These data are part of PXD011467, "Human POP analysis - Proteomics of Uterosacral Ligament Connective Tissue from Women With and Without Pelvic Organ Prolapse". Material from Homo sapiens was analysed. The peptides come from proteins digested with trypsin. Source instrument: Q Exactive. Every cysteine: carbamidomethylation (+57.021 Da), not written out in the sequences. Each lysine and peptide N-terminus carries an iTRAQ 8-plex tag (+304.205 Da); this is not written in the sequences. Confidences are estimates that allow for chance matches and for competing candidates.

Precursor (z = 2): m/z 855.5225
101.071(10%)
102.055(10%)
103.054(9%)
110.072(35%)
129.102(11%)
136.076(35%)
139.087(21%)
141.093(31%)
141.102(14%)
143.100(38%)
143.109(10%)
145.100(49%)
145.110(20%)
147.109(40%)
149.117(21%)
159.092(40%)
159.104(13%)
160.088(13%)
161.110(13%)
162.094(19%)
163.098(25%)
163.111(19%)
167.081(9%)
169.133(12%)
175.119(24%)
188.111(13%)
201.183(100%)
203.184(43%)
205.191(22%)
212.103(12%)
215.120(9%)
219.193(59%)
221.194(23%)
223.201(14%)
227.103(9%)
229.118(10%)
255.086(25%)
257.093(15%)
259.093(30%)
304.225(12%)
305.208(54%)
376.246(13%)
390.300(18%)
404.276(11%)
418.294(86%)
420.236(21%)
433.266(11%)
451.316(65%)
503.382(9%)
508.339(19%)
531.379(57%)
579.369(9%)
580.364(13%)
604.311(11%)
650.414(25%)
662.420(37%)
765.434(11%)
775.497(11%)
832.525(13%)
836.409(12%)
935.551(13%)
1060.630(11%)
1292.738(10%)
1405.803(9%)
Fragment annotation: 451.316 (y1 +K) | 508.339 (y2 +G) | 579.369 (y3 +A) | 650.414 (y4 +A) | 765.434 (y5 +D) | 935.551 (y7 +GL) | 1292.738 (y10 +LML) | 418.294 (b1 +I) | 531.379 (b2 +L) | 662.420 (b3 +M) | 775.497 (b4 +L) | 832.525 (b5 +G) | 1060.630 (b7 +LD) | 390.300 (a1) | 503.382 (a2) | 305.208 (intact tag)
Peptide candidates:
1. ILMLGLDAAGK	99%
Mods: only the fixed ones
Mass error: -3.9 ppm
Share of listed intensity explained: 30%
Backbone bonds with an ion: 10 of 10
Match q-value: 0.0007
Neutral mass: 1709.030 Da
Order taken from the database: none